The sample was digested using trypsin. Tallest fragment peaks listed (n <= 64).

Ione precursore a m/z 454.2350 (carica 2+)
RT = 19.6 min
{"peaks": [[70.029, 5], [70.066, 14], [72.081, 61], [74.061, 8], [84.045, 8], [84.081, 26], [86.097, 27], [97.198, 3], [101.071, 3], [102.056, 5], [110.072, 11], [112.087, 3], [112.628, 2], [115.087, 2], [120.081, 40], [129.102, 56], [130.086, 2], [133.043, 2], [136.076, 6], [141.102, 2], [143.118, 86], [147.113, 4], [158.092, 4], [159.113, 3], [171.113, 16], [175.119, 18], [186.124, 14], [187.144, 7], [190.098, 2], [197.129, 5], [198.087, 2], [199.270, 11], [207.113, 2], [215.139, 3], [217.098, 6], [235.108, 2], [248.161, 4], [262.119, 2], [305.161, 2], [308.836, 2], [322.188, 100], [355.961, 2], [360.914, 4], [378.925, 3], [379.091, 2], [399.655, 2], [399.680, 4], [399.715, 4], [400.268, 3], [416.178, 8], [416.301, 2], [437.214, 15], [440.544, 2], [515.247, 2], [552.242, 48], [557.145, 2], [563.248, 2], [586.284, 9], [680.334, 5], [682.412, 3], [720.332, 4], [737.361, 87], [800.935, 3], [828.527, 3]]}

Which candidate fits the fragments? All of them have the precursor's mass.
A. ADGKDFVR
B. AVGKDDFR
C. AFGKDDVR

Answer: B, AVGKDDFR. b and y ions matched in the spectrum: 1 for A, 8 for B and 1 for C.

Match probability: 99%
Interpreted peaks: 175.119: y1 | 322.188: y2 | 437.214: y3 | 552.242: y4 | 680.334: y5 | 737.361: y6 | 171.113: b2 | 586.284: b6 | 158.092: y1-NH3 | 305.161: y2-NH3 | 720.332: y6-NH3 | 143.118: a2 | 186.124: int. GK | 416.178: int. GKDD | 72.081: immonium V | 84.081: immonium K-NH3 | 112.087: immonium R-NH3 | 120.081: immonium F